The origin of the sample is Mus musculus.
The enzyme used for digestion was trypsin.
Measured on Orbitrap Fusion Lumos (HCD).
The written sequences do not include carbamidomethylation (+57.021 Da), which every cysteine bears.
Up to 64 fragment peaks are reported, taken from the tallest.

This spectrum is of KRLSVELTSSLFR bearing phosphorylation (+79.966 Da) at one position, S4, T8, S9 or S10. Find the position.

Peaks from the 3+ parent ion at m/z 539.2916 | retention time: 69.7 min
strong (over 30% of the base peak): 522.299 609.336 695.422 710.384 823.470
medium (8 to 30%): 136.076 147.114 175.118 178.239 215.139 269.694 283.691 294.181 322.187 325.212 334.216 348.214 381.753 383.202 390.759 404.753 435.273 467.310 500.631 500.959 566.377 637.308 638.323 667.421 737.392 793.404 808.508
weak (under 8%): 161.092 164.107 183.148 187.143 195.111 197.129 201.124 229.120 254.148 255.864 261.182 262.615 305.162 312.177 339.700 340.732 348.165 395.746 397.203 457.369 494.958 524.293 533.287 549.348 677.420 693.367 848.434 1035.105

y6+ at 710.384, b6+ at 793.404 and y7+ at 823.470 can be matched with the modification on S4, but not with it on T8. Modification at S4 explains y5+ at 609.336, y6+ at 710.384 and y7+ at 823.470; modification at S9 does not. The ions y4+ at 522.299, y5+ at 609.336 and y6+ at 710.384 fit S4 and not S10. The modification is assigned to S4: KRLS(ph)VELTSSLFR.

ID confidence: 99%
What each peak is: 175.118 is y1+, 187.143 is LT-CO internal, 197.129 is LT-H2O internal, 201.124 is SL internal, 215.139 is LT internal, 229.120 is VE internal, 283.691 is b5-H3PO4++, 305.162 is y2-NH3+, 322.187 is y2+, 348.214 is b6-H3PO4++, 397.203 is b6++, 404.753 is b7-H3PO4++, 435.273 is y3+, 467.310 is b4-H3PO4+, 522.299 is y4+, 533.287 is prec-H2O+++, 566.377 is b5-H3PO4+, 609.336 is y5+, 693.367 is y6-NH3+, 695.422 is b6-H3PO4+, 710.384 is y6+, 793.404 is b6+, 808.508 is b7-H3PO4+, 823.470 is y7+